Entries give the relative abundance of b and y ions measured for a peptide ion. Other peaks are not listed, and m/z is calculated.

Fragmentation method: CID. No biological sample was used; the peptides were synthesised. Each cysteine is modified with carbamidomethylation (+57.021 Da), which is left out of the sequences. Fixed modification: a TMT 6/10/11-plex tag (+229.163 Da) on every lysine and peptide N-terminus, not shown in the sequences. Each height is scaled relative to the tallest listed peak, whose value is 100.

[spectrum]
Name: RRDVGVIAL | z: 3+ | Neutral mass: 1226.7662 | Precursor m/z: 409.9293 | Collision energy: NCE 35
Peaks
132.10 ... 5 (y1), 203.14 ... 5 (y2), 271.69 ... 1 (b2^2), 329.20 ... 3 (b3^2), 456.78 ... 15 (b6^2),
513.32 ... 38 (b7^2), 548.84 ... 100 (b8^2)

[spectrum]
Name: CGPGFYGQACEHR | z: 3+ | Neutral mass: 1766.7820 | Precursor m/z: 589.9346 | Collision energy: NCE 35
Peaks
175.12 ... 7 (y1), 221.11 ... 3 (y3^2), 301.13 ... 7 (y4^2), 312.18 ... 16 (y2), 336.65 ... 6 (y5^2),
390.20 ... 5 (b1), 400.68 ... 2 (y6^2), 429.19 ... 23 (y7^2), 441.22 ... 9 (y3), 447.22 ... 13 (b2),
510.72 ... 31 (y8^2), 544.28 ... 7 (b3), 601.30 ... 63 (b4), 612.76 ... 1 (y10^2), 672.29 ... 47 (y5),
689.80 ... 12 (y12^2), 748.36 ... 100 (b5), 797.34 ... 21 (b12^2), 800.35 ... 14 (y6), 857.37 ... 44 (y7),
911.43 ... 22 (b6), 968.45 ... 9 (b7), 1020.43 ... 9 (y8), 1096.51 ... 5 (b8), 1167.55 ... 3 (b9)

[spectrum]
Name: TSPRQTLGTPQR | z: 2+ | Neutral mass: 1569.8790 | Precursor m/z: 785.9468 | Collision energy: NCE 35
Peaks
303.18 ... 4 (y2), 331.22 ... 15 (b1), 400.23 ... 19 (y3), 418.25 ... 19 (b2), 501.28 ... 4 (y4),
558.30 ... 11 (y5), 577.33 ... 33 (y10^2), 586.34 ... 7 (b9^2), 620.84 ... 15 (y11^2), 634.86 ... 7 (b10^2),
671.40 ... 33 (b4), 698.89 ... 100 (b11^2), 900.49 ... 26 (y8), 1013.59 ... 7 (b7), 1070.62 ... 7 (b8),
1153.64 ... 19 (y10), 1171.66 ... 78 (b9), 1396.77 ... 48 (b11)

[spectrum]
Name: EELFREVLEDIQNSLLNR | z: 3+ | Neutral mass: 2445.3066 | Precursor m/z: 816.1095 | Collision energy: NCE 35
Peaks
289.16 ... 2 (y2), 359.21 ... 4 (b1), 402.25 ... 3 (y3), 422.74 ... 2 (y7^2), 452.76 ... 9 (b5^2),
488.26 ... 7 (b2), 515.33 ... 4 (y4), 517.28 ... 8 (b6^2), 536.79 ... 2 (y9^2), 566.81 ... 8 (b7^2),
601.34 ... 7 (b3), 602.36 ... 20 (y5), 623.36 ... 9 (b8^2), 657.85 ... 2 (y11^2), 687.88 ... 40 (b9^2),
707.39 ... 7 (y12^2), 716.40 ... 18 (y6), 745.39 ... 100 (b10^2), 748.41 ... 6 (b4), 771.91 ... 14 (y13^2),
801.93 ... 26 (b11^2), 844.46 ... 7 (y7), 849.96 ... 1 (y14^2), 865.96 ... 7 (b12^2), 904.51 ... 2 (b5),
923.49 ... 17 (y15^2), 957.55 ... 61 (y8), 966.50 ... 12 (b14^2), 980.04 ... 11 (y16^2), 1023.04 ... 11 (b15^2),
1033.55 ... 3 (b6), 1044.56 ... 10 (y17^2), 1072.57 ... 13 (y9), 1079.58 ... 10 (b16^2), 1132.62 ... 3 (b7),
1136.60 ... 10 (b17^2), 1201.62 ... 6 (y10), 1245.70 ... 1 (b8), 1314.70 ... 4 (y11), 1374.75 ... 1 (b9),
1413.77 ... 3 (y12), 1489.77 ... 2 (b10), 1542.81 ... 1 (y13), 1602.86 ... 1 (b11)

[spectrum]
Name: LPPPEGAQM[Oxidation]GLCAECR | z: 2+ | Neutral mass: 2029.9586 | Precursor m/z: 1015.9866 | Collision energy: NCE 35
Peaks
335.15 ... 2 (y2), 343.25 ... 11 (b1), 440.31 ... 1 (b2), 695.26 ... 2 (y5), 747.81 ... 8 (y13^2),
763.46 ... 2 (b5), 796.34 ... 11 (y14^2), 844.86 ... 100 (y15^2), 865.37 ... 2 (y7), 1268.52 ... 5 (y11),
1494.61 ... 3 (y13), 1591.67 ... 2 (y14), 1688.72 ... 24 (y15)

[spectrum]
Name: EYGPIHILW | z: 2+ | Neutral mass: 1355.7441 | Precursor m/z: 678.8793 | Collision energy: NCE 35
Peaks
318.18 ... 2 (y2), 463.75 ... 100 (b6^2), 520.29 ... 98 (b7^2), 568.32 ... 5 (y4), 576.83 ... 75 (b8^2),
579.30 ... 2 (b3), 789.43 ... 25 (b5), 926.49 ... 7 (b6), 1039.58 ... 4 (b7)